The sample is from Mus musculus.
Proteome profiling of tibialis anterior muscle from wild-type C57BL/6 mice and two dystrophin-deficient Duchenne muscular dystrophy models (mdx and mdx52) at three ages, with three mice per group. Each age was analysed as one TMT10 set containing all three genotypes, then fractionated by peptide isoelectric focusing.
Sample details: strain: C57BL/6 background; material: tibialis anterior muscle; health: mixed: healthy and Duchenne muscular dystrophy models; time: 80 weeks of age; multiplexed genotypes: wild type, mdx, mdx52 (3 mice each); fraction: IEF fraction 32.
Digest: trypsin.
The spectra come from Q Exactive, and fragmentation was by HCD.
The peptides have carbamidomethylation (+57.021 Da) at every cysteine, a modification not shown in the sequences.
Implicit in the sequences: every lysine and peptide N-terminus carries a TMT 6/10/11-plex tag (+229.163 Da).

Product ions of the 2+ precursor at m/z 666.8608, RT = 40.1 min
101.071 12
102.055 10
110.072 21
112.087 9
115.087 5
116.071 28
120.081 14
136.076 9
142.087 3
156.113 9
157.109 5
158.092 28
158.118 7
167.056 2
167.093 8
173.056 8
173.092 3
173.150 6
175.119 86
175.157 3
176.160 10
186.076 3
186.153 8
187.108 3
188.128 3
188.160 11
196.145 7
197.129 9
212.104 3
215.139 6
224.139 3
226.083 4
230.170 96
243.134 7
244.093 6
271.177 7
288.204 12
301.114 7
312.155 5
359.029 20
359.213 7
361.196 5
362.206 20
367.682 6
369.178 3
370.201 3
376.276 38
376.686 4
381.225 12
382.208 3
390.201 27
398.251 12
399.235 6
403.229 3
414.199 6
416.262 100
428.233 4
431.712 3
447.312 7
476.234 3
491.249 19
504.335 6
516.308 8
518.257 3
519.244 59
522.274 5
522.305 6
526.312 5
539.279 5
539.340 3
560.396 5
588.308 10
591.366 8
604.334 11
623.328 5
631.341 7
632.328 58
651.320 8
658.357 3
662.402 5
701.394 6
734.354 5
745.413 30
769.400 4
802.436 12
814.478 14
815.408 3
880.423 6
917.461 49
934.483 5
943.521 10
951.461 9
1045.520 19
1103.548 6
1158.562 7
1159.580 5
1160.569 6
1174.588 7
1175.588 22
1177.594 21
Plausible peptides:
* CELLGDQLR 0.99
Elemental formula: C53[13C]4H98N15[15N]O18S
Calculated monoisotopic mass: 1331.7070 Da
Precursor error: +0.0 ppm
Matched intensity: 61%
From protein: Ankyrin repeat domain-containing protein 9 (Ankrd9, Q8BH83)
Taxon: Mus musculus
Residues the ladder does not order: none
Marked peaks: Imm-Q 101.071, Imm-E 102.055, Imm-R-NH3 112.087, y1-H2O 157.109, y1-NH3 158.092, internal GD 173.056, y1 175.119, internal EL-CO 215.139, tag ion 230.170, internal EL 243.134, internal DQ 244.093, y2-NH3 271.177, y2 288.204, internal GDQ 301.114, a1 362.206, b1 390.201, y3-H2O 398.251, y3-NH3 399.235, internal LGDQ 414.199, y3 416.262, a2 491.249, b2 519.244, y5 588.308, a3 604.334, b3 632.328, y6 701.394, b4 745.413, b5 802.436, y7 814.478, b6 917.461, y8 943.521, b7 1045.520